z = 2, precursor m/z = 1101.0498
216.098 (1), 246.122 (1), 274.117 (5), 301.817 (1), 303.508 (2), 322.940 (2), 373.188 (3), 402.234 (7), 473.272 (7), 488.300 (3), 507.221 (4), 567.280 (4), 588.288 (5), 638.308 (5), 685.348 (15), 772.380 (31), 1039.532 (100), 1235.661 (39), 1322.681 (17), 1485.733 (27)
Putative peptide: SWVSQQYSPVPGISPDAPASK
Assignment confidence: high
Modified residues: none
Elemental formula: C99H149N25O32
Bonds covered: 11 of 20
Matched peaks:
  216.098 internal SQ
  246.122 a2
  274.117 b2
  373.188 b3
  402.234 y4
  473.272 y5
  507.221 internal SQQY
  588.288 b5
  685.348 y7
  772.380 y8
  1039.532 y11
  1235.661 y13
  1322.681 y14
  1485.733 y15

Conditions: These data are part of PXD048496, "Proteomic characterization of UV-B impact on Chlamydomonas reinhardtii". Biological source: Chlamydomonas reinhardtii. Sample conditions: material: cells, membrane-enriched pellet; treatment: control (UV-B blocked); time: 16 h; medium: High Salt Medium. Proteolytic enzyme: trypsin. The mass spectrometer used for acquisition was Q Exactive HF.